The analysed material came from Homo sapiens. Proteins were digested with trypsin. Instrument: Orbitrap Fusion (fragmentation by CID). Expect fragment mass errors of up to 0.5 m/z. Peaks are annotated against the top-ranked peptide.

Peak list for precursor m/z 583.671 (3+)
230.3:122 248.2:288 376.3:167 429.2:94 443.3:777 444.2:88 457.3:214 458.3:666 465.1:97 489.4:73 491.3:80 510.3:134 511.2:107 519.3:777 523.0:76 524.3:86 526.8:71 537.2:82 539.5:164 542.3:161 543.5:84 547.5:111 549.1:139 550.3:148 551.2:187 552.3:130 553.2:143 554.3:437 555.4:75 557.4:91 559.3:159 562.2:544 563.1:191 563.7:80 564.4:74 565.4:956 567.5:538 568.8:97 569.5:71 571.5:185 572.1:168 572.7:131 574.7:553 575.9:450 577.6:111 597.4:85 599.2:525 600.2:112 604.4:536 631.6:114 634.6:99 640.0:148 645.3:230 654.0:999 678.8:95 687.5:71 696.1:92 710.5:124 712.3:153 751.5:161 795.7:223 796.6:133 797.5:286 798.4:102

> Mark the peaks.
443.3 y4, 542.3 y5, 599.2 y6, 712.3 y7, 429.2 b2, 597.4 b4, 519.3 b8(2+), 575.9 b9(2+), 604.4 b10(2+), 654.0 b11(2+), 524.3 y5-H2O, 444.2 y4 isotope, 600.2 y6 isotope

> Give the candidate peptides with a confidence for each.
#1 (tmt)-AQPAVNGK(ac)LGVPNGR (99%)

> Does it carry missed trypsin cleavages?
None.

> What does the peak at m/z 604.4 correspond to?
The ion b10(2+) accounts for m/z 604.4: the first 10 residues (AQPAVNGKLG), charge 2+.

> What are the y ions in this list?
y4, y5, y6 and y7.

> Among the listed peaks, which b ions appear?
b2, b4, b8, b9, b10 and b11.